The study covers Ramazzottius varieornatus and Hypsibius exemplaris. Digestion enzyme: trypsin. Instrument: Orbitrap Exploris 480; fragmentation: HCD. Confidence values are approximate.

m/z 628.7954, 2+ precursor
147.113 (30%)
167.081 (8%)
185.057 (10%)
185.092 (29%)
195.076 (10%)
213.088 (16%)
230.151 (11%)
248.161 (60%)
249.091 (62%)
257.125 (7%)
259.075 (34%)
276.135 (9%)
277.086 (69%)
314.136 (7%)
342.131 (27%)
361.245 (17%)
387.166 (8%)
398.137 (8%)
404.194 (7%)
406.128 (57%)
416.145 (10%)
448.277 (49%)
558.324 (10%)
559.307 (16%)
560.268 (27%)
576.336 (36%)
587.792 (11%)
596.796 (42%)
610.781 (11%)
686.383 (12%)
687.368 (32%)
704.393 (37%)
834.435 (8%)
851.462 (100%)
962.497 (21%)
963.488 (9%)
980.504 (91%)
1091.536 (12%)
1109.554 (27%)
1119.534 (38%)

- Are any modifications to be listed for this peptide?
  Yes. Modification list: oxidation on M1.

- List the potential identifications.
  M[+15.9949]EEFQQSLTK, confident

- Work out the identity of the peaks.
  y1 = 147.113; y2 = 248.161; y3 = 361.245; y4 = 448.277; y5 = 576.336; y6 = 704.393; y7 = 851.462; y8 = 980.504; y9 = 1109.554; b2 = 277.086; b3 = 406.128; y2-H2O = 230.151; y5-H2O = 558.324; y5-NH3 = 559.307; y6-H2O = 686.383; y6-NH3 = 687.368; y7-NH3 = 834.435; y8-H2O = 962.497; y8-NH3 = 963.488; y9-H2O = 1091.536; b2-CH4SO = 213.088; b2-H2O = 259.075; b3-CH4SO = 342.131; a2 = 249.091; p-CH4SO++ = 596.796; internal-QQ = 257.125; internal-FQ = 276.135; internal-FQQ = 404.194

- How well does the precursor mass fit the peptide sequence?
  The mass error is +0.6 ppm, as the calculated m/z is 628.7950.